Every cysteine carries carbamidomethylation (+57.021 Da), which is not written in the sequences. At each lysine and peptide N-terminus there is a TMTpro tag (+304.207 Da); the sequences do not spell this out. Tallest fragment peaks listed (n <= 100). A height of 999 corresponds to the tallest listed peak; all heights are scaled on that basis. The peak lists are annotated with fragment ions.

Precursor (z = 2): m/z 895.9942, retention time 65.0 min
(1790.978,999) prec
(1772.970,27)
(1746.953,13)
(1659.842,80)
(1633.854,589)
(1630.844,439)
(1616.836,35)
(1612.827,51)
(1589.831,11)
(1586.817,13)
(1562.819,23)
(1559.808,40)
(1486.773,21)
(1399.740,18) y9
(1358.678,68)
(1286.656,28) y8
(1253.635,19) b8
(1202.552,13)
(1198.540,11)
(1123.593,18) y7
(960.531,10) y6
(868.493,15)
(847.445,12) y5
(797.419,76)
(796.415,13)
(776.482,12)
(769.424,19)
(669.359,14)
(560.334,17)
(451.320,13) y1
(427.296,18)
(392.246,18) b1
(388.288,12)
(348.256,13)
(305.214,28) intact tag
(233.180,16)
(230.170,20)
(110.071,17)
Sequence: SIYYITGESK with a sodium ion in place of a proton (+21.982 Da) (unlocalised) 40%
Precursor neutral mass: 1789.974 Da

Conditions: Sample from Rattus norvegicus. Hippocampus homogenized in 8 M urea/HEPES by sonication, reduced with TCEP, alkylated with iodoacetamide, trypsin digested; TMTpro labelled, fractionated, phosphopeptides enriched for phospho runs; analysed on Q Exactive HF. Conditions of this sample: material: hippocampus; time: aged (70 weeks old at start); tmt mix: ethanol gavage and water gavage rats; fraction: 10. Enzymatic digestion was performed using trypsin. The instrument in this experiment was Q Exactive HF.